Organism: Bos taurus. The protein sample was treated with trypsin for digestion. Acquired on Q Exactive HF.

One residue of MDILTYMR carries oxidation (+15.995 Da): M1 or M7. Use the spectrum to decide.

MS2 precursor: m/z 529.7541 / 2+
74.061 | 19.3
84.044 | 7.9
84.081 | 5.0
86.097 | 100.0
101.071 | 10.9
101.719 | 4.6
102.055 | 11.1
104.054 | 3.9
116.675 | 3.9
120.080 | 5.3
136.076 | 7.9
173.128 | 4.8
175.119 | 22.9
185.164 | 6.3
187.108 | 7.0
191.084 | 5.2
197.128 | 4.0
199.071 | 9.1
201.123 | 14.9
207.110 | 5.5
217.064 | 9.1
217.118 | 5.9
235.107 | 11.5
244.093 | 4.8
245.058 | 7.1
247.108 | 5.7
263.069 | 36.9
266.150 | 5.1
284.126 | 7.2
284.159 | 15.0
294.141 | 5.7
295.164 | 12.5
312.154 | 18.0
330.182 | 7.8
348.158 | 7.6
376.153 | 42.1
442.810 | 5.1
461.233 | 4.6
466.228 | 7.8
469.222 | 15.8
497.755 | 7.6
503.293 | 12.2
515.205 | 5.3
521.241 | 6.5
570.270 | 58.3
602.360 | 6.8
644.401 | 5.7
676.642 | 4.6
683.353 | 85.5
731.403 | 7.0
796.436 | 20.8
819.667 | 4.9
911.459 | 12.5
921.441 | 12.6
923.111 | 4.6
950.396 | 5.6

The position is M1, as in M[Oxidation]DILTYMR. M1 accounts for b3 at 376.153, y4 at 570.270 and y5 at 683.353, which M7 cannot do.

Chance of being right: 99%
Ions assigned: y1 = 175.119, y3 = 469.222, y4 = 570.270, y5 = 683.353, y6 = 796.436, y7 = 911.459, b2 = 263.069, b3 = 376.153, b2-CH4SO = 199.071, b2-H2O = 245.058, b3-CH4SO = 312.154, a3 = 348.158, p-CH4SO++ = 497.755, p-NH3++ = 521.241, immonium T = 74.061, immonium L/I = 86.097, immonium M = 104.054, immonium Y = 136.076